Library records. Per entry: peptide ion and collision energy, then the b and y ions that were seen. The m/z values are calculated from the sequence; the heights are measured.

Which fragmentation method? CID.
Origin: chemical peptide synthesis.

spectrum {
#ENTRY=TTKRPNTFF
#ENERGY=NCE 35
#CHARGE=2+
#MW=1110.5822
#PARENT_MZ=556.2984
mz	rel_int (%)	Ion
166.0863	3	y(1)
203.1026	9	b(2)
313.1547	17	y(2)
349.7008	4	b(6)++
391.2032	4	y(6)++
400.2247	4	b(7)++
414.2024	8	y(3)
455.2507	36	y(7)++
473.7589	100	b(8)++
487.2987	24	b(4)
505.7745	13	y(8)++
528.2453	2	y(4)
625.2980	14	y(5)
698.3944	12	b(6)
781.3992	29	y(6)
799.4421	11	b(7)
909.4941	17	y(7)
946.5105	8	b(8)
}

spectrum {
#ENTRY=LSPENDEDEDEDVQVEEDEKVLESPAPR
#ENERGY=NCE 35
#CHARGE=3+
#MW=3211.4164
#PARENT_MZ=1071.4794
mz	rel_int (%)	Ion
527.2936	50	y(5)
749.8728	25	y(13)++
769.4203	25	y(7)
799.4070	25	y(14)++
863.4363	25	y(15)++
912.9705	25	y(16)++
1035.0052	75	y(18)++
1092.5188	50	y(19)++
1157.0400	50	y(20)++
1214.5536	75	y(21)++
1279.0510	75	b(22)++
1336.5883	50	y(23)++
1393.6097	100	y(24)++
1506.6575	50	y(26)++
}

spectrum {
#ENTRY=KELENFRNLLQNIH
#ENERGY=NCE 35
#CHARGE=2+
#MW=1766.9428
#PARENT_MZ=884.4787
mz	rel_int (%)	Ion
269.1608	2	y(2)
383.2037	4	y(3)
500.2715	2	b(4)
511.2623	2	y(4)
614.3144	1	b(5)
624.3464	5	y(5)
629.3511	2	b(10)++
634.8466	1	y(10)++
693.3804	7	b(11)++
737.4304	3	y(6)
750.4019	40	b(12)++
755.9099	13	y(12)++
761.3828	2	b(6)
806.9439	100	b(13)++
820.4312	14	y(13)++
851.4734	4	y(7)
917.4839	4	b(7)
1007.5745	3	y(8)
1031.5269	3	b(8)
1144.6110	8	b(9)
1154.6429	4	y(9)
1257.6949	18	b(10)
1268.6858	7	y(10)
1385.7535	12	b(11)
1397.7284	2	y(11)
1499.7965	7	b(12)
1510.8125	1	y(12)
1612.8806	19	b(13)
}

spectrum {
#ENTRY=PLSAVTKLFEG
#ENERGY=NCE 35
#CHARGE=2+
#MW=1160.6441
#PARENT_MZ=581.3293
mz	rel_int (%)	Ion
205.0819	3	y(2)
211.1441	20	b(2)
297.1683	1	y(5)++
298.1761	11	b(3)
352.1503	8	y(3)
369.2133	15	b(4)
397.2263	1	y(7)++
465.2344	8	y(4)
468.2816	37	b(5)
476.2609	3	y(9)++
479.2920	9	b(9)++
532.8030	5	y(10)++
543.8134	34	b(10)++
569.3293	17	b(6)
593.3293	13	y(5)
694.3770	51	y(6)
697.4243	7	b(7)
793.4454	29	y(7)
810.5084	18	b(8)
864.4825	21	y(8)
951.5146	100	y(9)
957.5768	31	b(9)
1064.5986	5	y(10)
}

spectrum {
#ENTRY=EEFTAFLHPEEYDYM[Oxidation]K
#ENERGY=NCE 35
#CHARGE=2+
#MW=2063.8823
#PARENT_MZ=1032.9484
mz	rel_int (%)	Ion
457.2115	14	y(3)
572.2385	2	y(4)
578.2457	4	b(5)
725.3141	6	b(6)
735.3018	8	y(5)
744.3292	4	y(11)++
779.8478	2	y(12)++
830.3716	8	y(13)++
838.3981	10	b(7)
864.3444	8	y(6)
903.9058	20	y(14)++
959.8956	6	b(15)++
968.4271	6	y(15)++
975.4570	65	b(8)
993.3870	20	y(7)
1072.5098	6	b(9)
1090.4397	100	y(8)
1201.5524	6	b(10)
1227.4987	53	y(9)
1330.5950	8	b(11)
1340.5828	18	y(10)
1487.6511	14	y(11)
1493.6583	4	b(12)
1558.6882	4	y(12)
1608.6853	20	b(13)
1771.7487	6	b(14)
}

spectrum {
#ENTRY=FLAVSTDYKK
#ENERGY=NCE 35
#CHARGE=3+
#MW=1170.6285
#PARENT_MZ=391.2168
mz	rel_int (%)	Ion
219.6392	2	y(3)++
261.1598	12	b(2)
332.1969	1	b(3)
371.1925	4	y(6)++
420.7267	6	y(7)++
438.2711	2	y(3)
456.2453	100	y(8)++
512.7873	8	y(9)++
513.2687	5	b(9)++
741.3777	4	y(6)
}

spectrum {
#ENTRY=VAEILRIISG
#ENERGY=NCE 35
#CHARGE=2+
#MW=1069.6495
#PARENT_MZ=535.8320
mz	rel_int (%)	Ion
163.0713	11	y(2)
171.1128	5	b(2)
276.1554	4	y(3)
300.1554	9	b(3)
341.7159	3	b(6)++
386.2580	3	y(7)++
389.2395	6	y(4)
398.2580	19	b(7)++
413.2395	13	b(4)
450.7793	15	y(8)++
454.8000	54	b(8)++
486.2979	13	y(9)++
498.3160	73	b(9)++
526.3235	43	b(5)
545.3406	15	y(5)
658.4246	22	y(6)
682.4246	11	b(6)
771.5087	13	y(7)
795.5087	36	b(7)
900.5513	14	y(8)
908.5928	100	b(8)
}